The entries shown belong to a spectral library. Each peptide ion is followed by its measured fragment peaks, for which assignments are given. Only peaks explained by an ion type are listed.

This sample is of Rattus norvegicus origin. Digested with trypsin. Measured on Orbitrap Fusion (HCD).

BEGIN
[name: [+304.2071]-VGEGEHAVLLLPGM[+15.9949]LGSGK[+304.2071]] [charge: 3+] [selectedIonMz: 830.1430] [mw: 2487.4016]
Mass|int|Annotation
302.12|0.10|internal PGM[+15.9949]
305.21|0.49|cleaved tag
376.29|0.30|a_1
404.28|0.51|b_1
451.32|0.49|y_1
457.24|0.98|b_6++
492.76|1.00|b_7++
508.34|0.11|y_2
542.29|0.51|b_8++
595.37|0.07|y_3
598.84|0.21|b_9++
652.40|0.17|y_4
776.41|0.32|b_5
984.51|0.06|b_7
1002.59|0.28|y_8-CH4SO
1066.59|0.04|y_8
1083.58|0.03|b_8
END
ID confidence: 95%

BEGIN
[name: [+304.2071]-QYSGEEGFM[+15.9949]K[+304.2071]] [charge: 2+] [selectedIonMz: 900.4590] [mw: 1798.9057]
Mass|int|Annotation
305.21|0.40|cleaved tag
405.28|0.23|a_1
433.27|0.83|b_1
451.32|0.48|y_1
534.36|0.31|y_2-CH4SO
568.34|0.19|a_2
596.34|0.26|b_2
598.35|0.08|y_2
655.37|0.08|a_3
681.42|0.09|y_3-CH4SO
683.37|0.24|b_3
738.45|0.27|y_4-CH4SO
740.39|0.08|b_4
802.44|0.09|y_4
841.44|0.08|a_5
867.49|0.14|y_5-CH4SO
868.46|1.00|precursor-CH4SO++
869.43|0.27|b_5
931.49|0.05|y_5
970.48|0.08|a_6
996.53|0.04|y_6-CH4SO
998.47|0.29|b_6
1053.55|0.12|y_7-CH4SO
1055.50|0.20|b_7
1117.55|0.04|y_7
1140.58|0.19|y_8-CH4SO
1174.57|0.29|a_8
1202.56|0.19|b_8
1285.60|0.06|b_9-CH4SO
1303.64|0.15|y_9-CH4SO
1367.65|0.04|y_9
END
ID confidence: 99%

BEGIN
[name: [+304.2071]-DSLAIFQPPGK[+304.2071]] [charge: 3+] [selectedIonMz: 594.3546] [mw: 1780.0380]
Mass|int|Annotation
120.08|0.79|Imm-F
276.13|0.06|internal FQ
303.20|0.35|y_3++
351.73|0.08|y_4++
420.24|0.05|b_1
451.32|0.16|y_1
507.27|0.18|b_2
508.34|0.27|y_2
592.36|0.07|a_3
605.39|0.50|y_3
620.36|0.38|b_3
663.40|0.08|a_4
691.40|1.00|b_4
702.45|0.21|y_4
804.48|0.41|b_5
END
ID confidence: 99%

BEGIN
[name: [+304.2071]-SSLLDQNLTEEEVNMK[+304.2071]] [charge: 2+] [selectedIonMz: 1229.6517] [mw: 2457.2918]
Mass|int|Annotation
305.21|0.31|cleaved tag
392.25|0.21|b_1
451.32|1.00|y_1
479.28|0.22|b_2
574.35|0.15|b_3-H2O
582.36|0.19|y_2
592.36|0.38|b_3
679.38|0.25|y_3-NH3
696.40|0.47|y_3
705.45|0.27|b_4
820.47|0.63|b_5
948.53|0.20|b_6
1062.57|0.25|b_7
END
ID confidence: 99%

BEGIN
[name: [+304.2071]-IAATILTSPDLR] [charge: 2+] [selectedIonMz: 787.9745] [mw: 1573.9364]
Mass|int|Annotation
158.09|0.04|y_1-NH3
175.12|0.23|y_1
213.09|0.04|internal PD
271.18|0.05|y_2-NH3
288.20|1.00|y_2
300.12|0.02|internal SPD
305.21|0.13|cleaved tag
326.17|0.02|internal PDL
390.30|0.14|a_1
418.30|0.25|b_1
483.26|0.07|y_4-NH3
489.34|0.12|b_2
500.28|0.04|y_4
560.37|0.09|b_3
570.29|0.02|y_5-NH3
587.31|0.03|y_5
643.41|0.04|b_4-H2O
661.42|0.12|b_4
688.36|0.03|y_6
756.49|0.04|b_5-H2O
774.50|0.08|b_5
801.45|0.04|y_7
887.59|0.06|b_6
914.53|0.03|y_8
988.64|0.02|b_7
1015.58|0.04|y_9
1086.61|0.04|y_10
1157.65|0.12|y_11
1287.75|0.02|b_10
END
ID confidence: 99%